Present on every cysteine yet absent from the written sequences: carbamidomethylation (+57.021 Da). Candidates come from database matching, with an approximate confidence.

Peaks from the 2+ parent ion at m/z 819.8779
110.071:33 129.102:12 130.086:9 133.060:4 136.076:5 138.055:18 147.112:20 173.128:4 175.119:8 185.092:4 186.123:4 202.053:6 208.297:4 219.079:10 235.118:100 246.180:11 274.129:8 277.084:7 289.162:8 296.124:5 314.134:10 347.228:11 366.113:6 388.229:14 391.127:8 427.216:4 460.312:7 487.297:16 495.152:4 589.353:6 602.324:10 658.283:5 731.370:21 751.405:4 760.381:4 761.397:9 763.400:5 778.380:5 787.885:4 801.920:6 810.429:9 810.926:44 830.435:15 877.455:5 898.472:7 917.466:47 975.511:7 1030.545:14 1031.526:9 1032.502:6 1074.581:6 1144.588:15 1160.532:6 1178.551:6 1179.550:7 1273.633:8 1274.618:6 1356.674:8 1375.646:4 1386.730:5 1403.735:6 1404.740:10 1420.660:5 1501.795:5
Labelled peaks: 175.12 [y1], 289.16 [y2], 388.23 [y3], 487.30 [y4], 602.32 [y5], 731.37 [y6], 830.44 [y7], 917.47 [y8], 1030.55 [y9], 1144.59 [y10], 1273.63 [y11], 1420.66 [y12], 219.08 [b2], 366.11 [b3], 495.15 [b4], 1356.67 [y12-CH4SO], 658.28 [b6-CH4SO], 391.13 [int M[Oxidation]EN]
Best hit: AM[Oxidation]M[Oxidation]ENLSVEDVVNR, probability 99%
Mods: oxidation on M2 and oxidation on M3
Molecular formula: C65H111N19O26S2
Theoretical neutral mass: 1637.7389 Da
Error: +1.4 ppm
Backbone bonds with an ion: 12 of 13
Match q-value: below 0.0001
Neutral mass: 1637.741 Da

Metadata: Protein digestion was performed with trypsin. Spectra were acquired by HCD fragmentation; the instrument was Q Exactive.